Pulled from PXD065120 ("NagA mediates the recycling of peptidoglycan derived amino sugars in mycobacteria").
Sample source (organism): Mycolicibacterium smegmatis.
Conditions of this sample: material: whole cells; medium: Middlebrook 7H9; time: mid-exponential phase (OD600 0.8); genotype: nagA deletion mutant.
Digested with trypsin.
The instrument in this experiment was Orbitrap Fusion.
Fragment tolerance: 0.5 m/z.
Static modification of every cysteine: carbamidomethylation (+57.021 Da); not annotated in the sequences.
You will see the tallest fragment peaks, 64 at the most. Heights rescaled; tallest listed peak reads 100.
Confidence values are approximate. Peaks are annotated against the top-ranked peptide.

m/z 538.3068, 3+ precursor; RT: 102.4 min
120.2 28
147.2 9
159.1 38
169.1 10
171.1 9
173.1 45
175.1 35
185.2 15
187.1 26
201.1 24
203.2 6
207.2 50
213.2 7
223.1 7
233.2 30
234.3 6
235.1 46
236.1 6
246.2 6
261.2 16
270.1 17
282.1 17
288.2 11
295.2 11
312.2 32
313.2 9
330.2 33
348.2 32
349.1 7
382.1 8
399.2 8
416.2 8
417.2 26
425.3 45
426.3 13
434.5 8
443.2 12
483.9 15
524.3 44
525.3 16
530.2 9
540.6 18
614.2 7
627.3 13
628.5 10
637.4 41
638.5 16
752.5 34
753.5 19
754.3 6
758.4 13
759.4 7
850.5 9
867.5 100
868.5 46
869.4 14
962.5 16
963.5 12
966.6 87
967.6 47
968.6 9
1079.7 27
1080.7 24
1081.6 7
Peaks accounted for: y1 +R 175.1 | y2 +H 312.2 | y3 +I 425.3 | y3^2+ 213.2 | y4 +V 524.3 | y5 +L 637.4 | y6 +D 752.5 | y7 +D 867.5 | y7^2+ 434.5 | y8 +V 966.6 | y8^2+ 483.9 | y9 +L 1079.7 | y9^2+ 540.6 | y10^2+ +F 614.2 | b2 +VS 187.1 | y2-NH3 295.2 | y7-NH3 850.5 | b2-H2O 169.1 | b3-H2O 282.1 | a2 159.1 | Imm-F 120.2 | y3 iso1 426.3 | y4 iso1 525.3 | y5 iso1 638.5 | y6 iso1 753.5 | y7 iso1 868.5 | y8 iso1 967.6 | y9 iso1 1080.7
ID: VSLSFLVDDLVIHR [very strong, 99%]
Mods: none
Molecular formula: C74H121N19O21
Error: +0.1 ppm
Bond coverage: 11 of 13
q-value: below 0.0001
Protein match: Adenosine kinase (MSMEG_4270, A0R059)
Residues: 33-46
Observed mass: 1611.899 Da